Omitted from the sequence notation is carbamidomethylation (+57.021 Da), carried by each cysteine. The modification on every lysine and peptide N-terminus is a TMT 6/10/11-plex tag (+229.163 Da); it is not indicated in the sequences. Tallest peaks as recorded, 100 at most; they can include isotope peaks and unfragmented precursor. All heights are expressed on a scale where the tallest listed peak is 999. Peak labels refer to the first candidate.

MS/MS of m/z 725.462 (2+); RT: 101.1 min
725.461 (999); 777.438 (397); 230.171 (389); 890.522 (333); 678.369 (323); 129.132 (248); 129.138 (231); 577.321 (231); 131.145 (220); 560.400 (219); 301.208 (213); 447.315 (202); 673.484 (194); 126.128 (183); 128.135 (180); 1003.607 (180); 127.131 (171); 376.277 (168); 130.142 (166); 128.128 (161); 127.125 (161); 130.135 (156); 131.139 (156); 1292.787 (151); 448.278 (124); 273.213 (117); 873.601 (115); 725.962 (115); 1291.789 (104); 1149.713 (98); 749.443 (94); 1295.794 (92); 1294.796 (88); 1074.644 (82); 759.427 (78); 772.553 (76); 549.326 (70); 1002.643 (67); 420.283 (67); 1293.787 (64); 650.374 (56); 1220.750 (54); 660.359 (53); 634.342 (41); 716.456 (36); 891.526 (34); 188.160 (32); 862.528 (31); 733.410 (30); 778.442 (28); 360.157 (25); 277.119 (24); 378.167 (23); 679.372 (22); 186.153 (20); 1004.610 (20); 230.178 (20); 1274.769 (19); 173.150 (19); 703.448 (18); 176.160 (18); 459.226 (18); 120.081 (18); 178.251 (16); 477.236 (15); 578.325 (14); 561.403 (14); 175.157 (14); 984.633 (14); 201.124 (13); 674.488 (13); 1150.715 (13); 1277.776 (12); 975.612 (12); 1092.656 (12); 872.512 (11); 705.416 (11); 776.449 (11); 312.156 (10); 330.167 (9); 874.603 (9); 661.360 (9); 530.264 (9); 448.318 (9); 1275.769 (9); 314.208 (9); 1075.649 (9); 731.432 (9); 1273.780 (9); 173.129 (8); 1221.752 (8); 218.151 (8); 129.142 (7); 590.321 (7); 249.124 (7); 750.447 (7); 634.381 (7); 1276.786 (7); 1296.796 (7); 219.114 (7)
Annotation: 376.277 y1 +K, 447.315 y2 +A, 560.400 y3 +L, 673.484 y4 +I, 772.553 y5 +V, 873.601 y6 +T, 1002.643 y7 +E, 1149.713 y8 +F, 301.208 b1 +A, 448.278 b2 +F, 577.321 b3 +E, 678.369 b4 +T, 777.438 b5 +V, 890.522 b6 +I, 1003.607 b7 +L, 1074.644 b8 +A, 984.633 y7-H2O, 660.359 b4-H2O, 759.427 b5-H2O, 872.512 b6-H2O, 273.213 a1, 420.283 a2, 549.326 a3, 650.374 a4, 749.443 a5, 862.528 a6, 975.612 a7, 716.456 precursor-H2O++, 725.461 precursor++, 173.129 internal TV-CO, 201.124 internal TV, 249.124 internal FE-CO, 277.119 internal FE, 312.156 internal ETV-H2O, 314.208 internal TVI, 330.167 internal ETV, 360.157 internal FET-H2O, 378.167 internal FET, 477.236 internal FETV, 120.081 immonium F, 230.171 intact tag, 126.128 reporter, 127.125 reporter, 127.131 reporter, 128.128 reporter, 128.135 reporter, 129.132 reporter, 129.138 reporter, 129.142 reporter, 130.135 reporter, 130.142 reporter, 131.139 reporter, 131.145 reporter, 448.318 y2 isotope, 561.403 y3 isotope, 578.325 b3 isotope, 661.360 b4-H2O isotope, 674.488 y4 isotope, 679.372 b4 isotope, 725.962 precursor++ isotope, 750.447 a5 isotope, 778.442 b5 isotope, 874.603 y6 isotope, 891.526 b6 isotope, 1004.610 b7 isotope, 1075.649 b8 isotope, 1150.715 y8 isotope
Match: AFETVILAK [almost certain, 99%]
Molecular formula: C63[13C]8H118N12[15N]2O17 | Calculated mass: 1448.9008 Da | Explained intensity: 89% | Cleavages seen: 8 of 8 | Source protein: Hydrogen:quinone oxidoreductase (Dhaf_2742, B8FWF6) | Organism: Desulfitobacterium hafniense | Measured neutral mass: 1448.909 Da | Order not fixed by the main ion series: none

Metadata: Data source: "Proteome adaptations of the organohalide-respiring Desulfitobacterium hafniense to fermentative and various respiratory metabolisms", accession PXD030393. Sample source (organism): Desulfitobacterium hafniense DCB-2. The peptides come from proteins digested with trypsin. Precursors were fragmented using HCD; instrument: Orbitrap Fusion Lumos.